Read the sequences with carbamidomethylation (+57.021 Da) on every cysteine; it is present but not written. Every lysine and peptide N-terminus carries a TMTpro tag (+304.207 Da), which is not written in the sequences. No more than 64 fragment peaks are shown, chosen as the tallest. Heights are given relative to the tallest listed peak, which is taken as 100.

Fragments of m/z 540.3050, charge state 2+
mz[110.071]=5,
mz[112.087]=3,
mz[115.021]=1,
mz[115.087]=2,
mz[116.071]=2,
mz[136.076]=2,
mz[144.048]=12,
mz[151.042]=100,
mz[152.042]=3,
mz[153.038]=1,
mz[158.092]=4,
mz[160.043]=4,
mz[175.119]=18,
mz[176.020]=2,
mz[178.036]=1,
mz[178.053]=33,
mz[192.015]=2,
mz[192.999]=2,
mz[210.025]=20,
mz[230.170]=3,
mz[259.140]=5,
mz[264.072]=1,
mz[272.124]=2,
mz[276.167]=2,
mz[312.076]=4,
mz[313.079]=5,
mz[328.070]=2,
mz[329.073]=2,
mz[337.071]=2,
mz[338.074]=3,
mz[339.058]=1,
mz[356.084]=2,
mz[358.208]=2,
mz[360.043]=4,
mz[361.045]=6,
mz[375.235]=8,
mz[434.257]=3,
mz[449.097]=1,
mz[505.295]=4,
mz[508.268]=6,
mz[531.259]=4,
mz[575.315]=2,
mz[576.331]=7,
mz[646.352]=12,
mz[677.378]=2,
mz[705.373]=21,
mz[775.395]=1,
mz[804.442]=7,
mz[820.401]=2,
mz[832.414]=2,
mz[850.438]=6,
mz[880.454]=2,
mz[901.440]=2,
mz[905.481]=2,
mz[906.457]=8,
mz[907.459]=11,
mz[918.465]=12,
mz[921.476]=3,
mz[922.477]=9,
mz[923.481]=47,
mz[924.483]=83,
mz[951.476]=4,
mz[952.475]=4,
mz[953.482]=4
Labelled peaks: [(175.119, "y1 +R"), (276.167, "y2 +T"), (375.235, "y3 +V"), (575.315, "y5 +AE"), (646.352, "y6 +A"), (434.257, "b1 +E"), (505.295, "b2 +A"), (576.331, "b3 +A"), (705.373, "b4 +E"), (804.442, "b5 +V"), (158.092, "y1-NH3"), (259.140, "y2-NH3"), (358.208, "y3-NH3"), (677.378, "a4"), (112.087, "immonium R-NH3")]
Assignment: EAAEVTR
Estimated confidence: 99%
Molecular formula: C39[13C]7H79N11[15N]2O16; Precursor mass error: +1.0 ppm; Share of listed intensity explained: 18%; Protein match: Cytoplasmic dynein 1 heavy chain 1 (Dync1h1, Q9JHU4); Position in protein: 3774-3780; Order taken from the database: none

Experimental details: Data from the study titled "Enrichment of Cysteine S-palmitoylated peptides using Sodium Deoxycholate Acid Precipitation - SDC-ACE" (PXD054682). The study's record names Acyrthosiphon pisum and Mus musculus. Recorded for this sample: material: tissue membrane protein fraction (pooled TMT mix of six tissues); tmt channels: kidney, heart, brain, liver, brown adipose tissue, white adipose tissue (2 replicates each), tissue mixture; extract: SDC-ACE enriched de-palmitoylated peptides; method: TMTpro labelling, high pH RP fractionation, Orbitrap Exploris 480, HCD; fraction: high pH fraction 04. Digestion protease: trypsin. Fragmentation method: HCD.